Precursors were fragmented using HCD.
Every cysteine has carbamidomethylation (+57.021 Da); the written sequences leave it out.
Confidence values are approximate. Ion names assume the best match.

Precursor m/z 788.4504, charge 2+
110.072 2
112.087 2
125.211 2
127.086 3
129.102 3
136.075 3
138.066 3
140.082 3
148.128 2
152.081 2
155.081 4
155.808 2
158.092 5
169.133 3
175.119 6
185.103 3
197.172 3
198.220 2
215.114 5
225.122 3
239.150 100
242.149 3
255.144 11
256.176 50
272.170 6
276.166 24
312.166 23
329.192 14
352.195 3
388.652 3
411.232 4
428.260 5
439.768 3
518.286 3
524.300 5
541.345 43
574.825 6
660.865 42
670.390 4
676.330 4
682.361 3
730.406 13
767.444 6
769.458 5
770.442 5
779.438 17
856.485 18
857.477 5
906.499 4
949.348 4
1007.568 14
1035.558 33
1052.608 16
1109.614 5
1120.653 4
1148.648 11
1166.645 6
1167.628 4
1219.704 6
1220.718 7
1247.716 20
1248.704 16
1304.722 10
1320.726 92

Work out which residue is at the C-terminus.
That is arginine (R).

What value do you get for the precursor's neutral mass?
(m/z − 1.00728) × 2 = 1574.886 Da.

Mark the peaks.
ion	m/z
y(1)	175.119
y(2)	272.170
y(3)	329.192
y(4)	428.260
y(5)	541.345
y(6)	670.390
y(7)	769.458
y(8)	856.485
y(10)	1052.608
y(11)	1109.614
y(12)	1166.645
y(14)	1320.726
y(14)²⁺	660.865
b(2)	256.176
b(6)	524.300
b(10)	906.499
b(11)	1035.558
b(11)²⁺	518.286
b(12)	1148.648
b(12)²⁺	574.825
b(13)	1247.716
b(14)	1304.722
y(1)-NH3	158.092
y(2)-NH3	255.144
y(3)-NH3	312.166
y(4)-NH3	411.232
y(15)-NH3²⁺	730.406
b(2)-NH3	239.150
b(8)-NH3²⁺	352.195
a(11)	1007.568
precursor-H2O²⁺	779.438
internal PG-CO	127.086
internal PG	155.081
immonium R-NH3	112.087

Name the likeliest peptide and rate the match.
VRPGGGPVSVELVGPR
Confidence in the match: very high

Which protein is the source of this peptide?
Immunoglobulin superfamily member 8 (IGSF8, Q969P0), residues 510 to 525.

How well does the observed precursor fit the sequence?
The error is -1.9 ppm, given a calculated m/z of 788.4519.

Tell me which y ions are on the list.
y1, y2, y3, y4, y5, y6, y7, y8, y10, y11, y12 and y14.

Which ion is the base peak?
m/z 239.150 is assigned as b(2)-NH3, that is, the first 2 residues (VR), charge 1+ after loss of ammonia.